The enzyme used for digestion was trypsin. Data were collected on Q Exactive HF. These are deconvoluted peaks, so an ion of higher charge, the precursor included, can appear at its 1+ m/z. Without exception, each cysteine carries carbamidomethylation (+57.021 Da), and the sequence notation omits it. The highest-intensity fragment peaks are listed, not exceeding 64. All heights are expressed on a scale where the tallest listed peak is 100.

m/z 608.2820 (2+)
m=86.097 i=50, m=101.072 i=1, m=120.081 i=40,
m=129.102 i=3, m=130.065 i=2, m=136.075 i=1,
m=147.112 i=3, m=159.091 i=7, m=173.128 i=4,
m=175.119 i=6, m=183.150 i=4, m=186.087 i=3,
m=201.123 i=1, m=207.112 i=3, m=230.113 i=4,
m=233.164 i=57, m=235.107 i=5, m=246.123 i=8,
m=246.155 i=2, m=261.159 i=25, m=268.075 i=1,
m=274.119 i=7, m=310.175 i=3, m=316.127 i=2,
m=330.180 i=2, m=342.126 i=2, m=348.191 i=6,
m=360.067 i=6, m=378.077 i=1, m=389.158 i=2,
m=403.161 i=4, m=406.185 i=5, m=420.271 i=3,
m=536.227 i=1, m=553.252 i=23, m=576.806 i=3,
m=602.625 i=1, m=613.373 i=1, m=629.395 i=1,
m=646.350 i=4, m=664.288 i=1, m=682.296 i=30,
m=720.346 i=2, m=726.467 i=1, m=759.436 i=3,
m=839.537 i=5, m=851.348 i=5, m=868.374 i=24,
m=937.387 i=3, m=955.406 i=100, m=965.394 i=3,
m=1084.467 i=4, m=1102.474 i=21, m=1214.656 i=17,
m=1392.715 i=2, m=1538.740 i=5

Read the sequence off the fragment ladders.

Given a precursor m/z of 608.2820 and a charge of 2+, the neutral mass equals 1214.549 Da.

y series | from C-terminus | start H2O + H+ (19.018):
y1 175.119: +156.101 = R
y2 246.155: +71.036 = A
y3 406.185: +160.030 = C(+57.02)
y4 553.252: +147.067 = F
y5 682.296: +129.044 = E
y6 868.374: +186.078 = W
y7 955.406: +87.032 = S
y8 1102.474: +147.068 = F
From the last y ion to the whole peptide (MH+): 113.08 = L/I

From the N-terminus, the b series, with one proton (1.007) as its origin:
b2 261.159: +260.152 = a gap that may be F + L/I (this step gives no order)
b3 348.191: +87.032 = S

The peptide matched here is IFSWEFCAR; its mass is calculated as 1214.554 Da. The ladders do not distinguish L from I.

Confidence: confident
Matched peaks:
- imm. L/I, 86.097
- imm. F, 120.081
- imm. W, 159.091
- y1, 175.119
- FS-CO internal, 207.112
- a2, 233.164
- FS internal, 235.107
- SW-CO internal, 246.123
- y2, 246.155
- b2, 261.159
- SW internal, 274.119
- WE internal, 316.127
- b3-H2O, 330.180
- b3, 348.191
- y3-NH3, 389.158
- SWE internal, 403.161
- y3, 406.185
- y4-NH3, 536.227
- y4, 553.252
- y5-H2O, 664.288
- y5, 682.296
- y6-NH3, 851.348
- y6, 868.374
- y7-H2O, 937.387
- y7, 955.406
- y8-H2O, 1084.467
- y8, 1102.474